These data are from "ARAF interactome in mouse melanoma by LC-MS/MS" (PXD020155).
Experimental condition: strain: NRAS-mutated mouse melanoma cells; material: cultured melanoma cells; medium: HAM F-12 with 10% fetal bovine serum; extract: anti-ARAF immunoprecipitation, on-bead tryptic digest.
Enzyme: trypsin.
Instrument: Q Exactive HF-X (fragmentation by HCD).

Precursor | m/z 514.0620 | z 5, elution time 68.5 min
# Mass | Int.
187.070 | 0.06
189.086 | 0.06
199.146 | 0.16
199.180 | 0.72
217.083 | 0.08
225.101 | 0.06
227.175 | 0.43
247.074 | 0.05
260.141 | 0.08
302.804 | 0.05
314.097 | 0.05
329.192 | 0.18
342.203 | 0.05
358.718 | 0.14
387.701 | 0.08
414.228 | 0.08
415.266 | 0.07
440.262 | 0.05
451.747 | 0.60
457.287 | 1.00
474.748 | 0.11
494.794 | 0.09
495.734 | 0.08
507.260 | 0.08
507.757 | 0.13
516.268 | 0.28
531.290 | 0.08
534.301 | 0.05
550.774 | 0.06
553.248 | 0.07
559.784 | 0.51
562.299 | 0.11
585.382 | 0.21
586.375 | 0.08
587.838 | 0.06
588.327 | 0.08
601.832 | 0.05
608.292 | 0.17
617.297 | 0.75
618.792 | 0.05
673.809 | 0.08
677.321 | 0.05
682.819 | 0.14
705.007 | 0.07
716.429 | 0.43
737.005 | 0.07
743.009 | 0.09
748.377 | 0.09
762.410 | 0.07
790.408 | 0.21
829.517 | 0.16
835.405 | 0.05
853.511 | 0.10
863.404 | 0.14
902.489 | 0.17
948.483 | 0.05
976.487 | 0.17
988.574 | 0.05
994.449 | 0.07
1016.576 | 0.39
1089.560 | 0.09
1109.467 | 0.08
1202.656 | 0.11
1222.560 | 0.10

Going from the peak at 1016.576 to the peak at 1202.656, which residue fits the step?
The residue matching the gap of 186.080 is tryptophan (W), residue mass 186.079.

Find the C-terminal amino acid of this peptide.
K, lysine.

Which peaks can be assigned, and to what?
{"y4": 457.287, "y5 +K": 585.382, "y6 +M": 716.429, "y6++": 358.718, "y8 +GE": 902.489, "y8++": 451.747, "y9++ +E": 516.268, "y10++ +S": 559.784, "y11++ +D": 617.297, "y12++ +M": 682.819, "y18+++": 743.009, "b2 +IL": 227.175, "b7": 853.511, "b8 +Y": 1016.576, "b9 +W": 1202.656, "b9++": 601.832, "y4-NH3": 440.262, "y7-H2O++": 414.228, "y9-H2O++": 507.260, "y9-NH3++": 507.757, "y10-H2O++": 550.774, "y11-H2O++": 608.292, "y12-H2O++": 673.809, "a2": 199.180, "int(EG)": 187.070, "int(SE-CO)": 189.086, "int(SE)": 217.083, "int(MD)": 247.074, "int(MK)": 260.141, "int(LID)": 342.203, "int(IREY)": 562.299}

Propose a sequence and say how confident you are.
- ILIDIREYWMDSEGEMKPGRK | confident, 99%

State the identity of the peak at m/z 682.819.
m/z 682.819 is due to y12++, that is, the last 12 residues (MDSEGEMKPGRK), charge 2+.

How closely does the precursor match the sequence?
With a calculated m/z of 514.0617, the error comes to +0.6 ppm.

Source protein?
Activated RNA polymerase II transcriptional coactivator p15 (Sub1, P11031), residues 81 to 101.